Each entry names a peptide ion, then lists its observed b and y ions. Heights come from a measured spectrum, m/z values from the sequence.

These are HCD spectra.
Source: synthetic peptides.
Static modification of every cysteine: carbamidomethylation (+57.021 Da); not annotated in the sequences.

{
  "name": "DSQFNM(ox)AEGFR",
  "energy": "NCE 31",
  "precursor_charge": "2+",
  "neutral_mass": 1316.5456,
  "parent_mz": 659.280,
  "m_z": [175.12,203.07,290.15,322.19,331.12,379.21,420.69,508.25,558.25,579.29,726.32,840.37,987.44,1115.49],
  "intensity": [1.000,0.159,0.073,0.214,0.425,0.510,0.022,0.483,0.117,0.296,0.205,0.564,0.276,0.135],
  "ann": ["y1","b2","y5^2+","y2","b3","y3","y7^2+","y4","y9^2+","y5","y6","y7","y8","y9"]
}

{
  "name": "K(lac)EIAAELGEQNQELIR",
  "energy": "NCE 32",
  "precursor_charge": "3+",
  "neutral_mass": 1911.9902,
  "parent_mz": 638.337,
  "m_z": [175.12,288.20,330.17,357.69,386.72,401.29,442.74,443.25,450.75,514.29,530.33,571.29,585.32,658.39,664.84,714.37,756.86,772.43,813.40,827.45,884.47,900.49,1029.53,1086.55,1141.57,1199.64,1512.72],
  "intensity": [0.798,0.417,0.715,0.052,0.054,0.182,0.037,1.000,0.308,0.349,0.151,0.113,0.103,0.236,0.036,0.375,0.032,0.781,0.043,0.132,0.170,0.413,0.052,0.110,0.008,0.034,0.017],
  "ann": ["y1","y2","b2","b6^2+","y6^2+","y3","b8^2+","b3","y7^2+","b4","y4","b10^2+","b5","y5","y11^2+","b6","b13^2+","y6","b14^2+","b7","b8","y7","y8","y9","b10","y10","b13"]
}

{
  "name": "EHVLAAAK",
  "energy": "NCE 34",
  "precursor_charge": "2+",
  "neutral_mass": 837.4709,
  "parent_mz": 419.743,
  "m_z": [147.11,218.15,240.13,311.17,366.18,479.26,550.30,621.34,692.37],
  "intensity": [1.000,0.669,0.017,0.019,0.286,0.238,0.021,0.129,0.018],
  "ann": ["y1","y2","b4^2+","b6^2+","b3","b4","b5","b6","b7"]
}

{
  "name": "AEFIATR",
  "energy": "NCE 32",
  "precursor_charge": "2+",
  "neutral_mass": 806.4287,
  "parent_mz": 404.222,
  "m_z": [175.12,201.09,230.65,276.17,304.18,347.20,348.16,460.29,461.24,607.36,736.40],
  "intensity": [0.159,0.520,0.017,0.076,0.042,0.550,0.094,0.428,0.004,1.000,0.048],
  "ann": ["y1","b2","y4^2+","y2","y5^2+","y3","b3","y4","b4","y5","y6"]
}

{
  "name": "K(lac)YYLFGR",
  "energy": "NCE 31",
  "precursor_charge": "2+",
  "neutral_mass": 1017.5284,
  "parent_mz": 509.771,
  "m_z": [175.12,232.14,364.19,379.21,492.29,527.25,640.33,655.36,818.42,844.42],
  "intensity": [0.812,0.041,0.290,0.533,0.629,0.187,0.036,1.000,0.478,0.028],
  "ann": ["y1","y2","b2","y3","y4","b3","b4","y5","y6","b6"]
}

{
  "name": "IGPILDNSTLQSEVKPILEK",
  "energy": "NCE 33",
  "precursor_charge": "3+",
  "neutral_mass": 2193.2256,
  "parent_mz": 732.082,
  "m_z": [147.11,171.11,268.17,276.16,381.25,389.24,494.33,502.32,521.81,585.84,599.38,642.38,692.91,727.47,736.42,793.44,810.44,826.54,850.96,907.50,911.48,955.58,964.04,1012.57,1024.57,1041.08,1042.61,1170.67,1283.76,1384.80,1471.84,1585.88,1700.91],
  "intensity": [0.280,0.087,0.639,0.246,0.231,0.202,0.026,0.035,0.066,0.076,1.000,0.126,0.114,0.341,0.157,0.257,0.023,0.285,0.676,0.797,0.028,0.201,0.219,0.032,0.084,0.093,0.757,0.423,0.260,0.095,0.057,0.041,0.035],
  "ann": ["y1","b2","b3","y2","b4","y3","b5","y4","y9^2+","y10^2+","y5","y11^2+","y12^2+","y6","y13^2+","y14^2+","b8","y7","y15^2+","y16^2+","b9","y8","y17^2+","y18^2+","b10","y19^2+","y9","y10","y11","y12","y13","y14","y15"]
}

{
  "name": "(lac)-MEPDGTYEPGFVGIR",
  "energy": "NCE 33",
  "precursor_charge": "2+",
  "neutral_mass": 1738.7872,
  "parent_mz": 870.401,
  "m_z": [175.12,288.20,345.22,373.22,444.29,591.36,648.38,704.35,745.44,874.48,1037.54,1138.59,1195.61,1310.64,1407.69,1536.73],
  "intensity": [0.113,0.027,0.172,0.025,0.085,0.019,0.026,0.090,1.000,0.257,0.319,0.068,0.146,0.086,0.226,0.032],
  "ann": ["y1","y2","y3","y7^2+","y4","y5","y6","y13^2+","y7","y8","y9","y10","y11","y12","y13","y14"]
}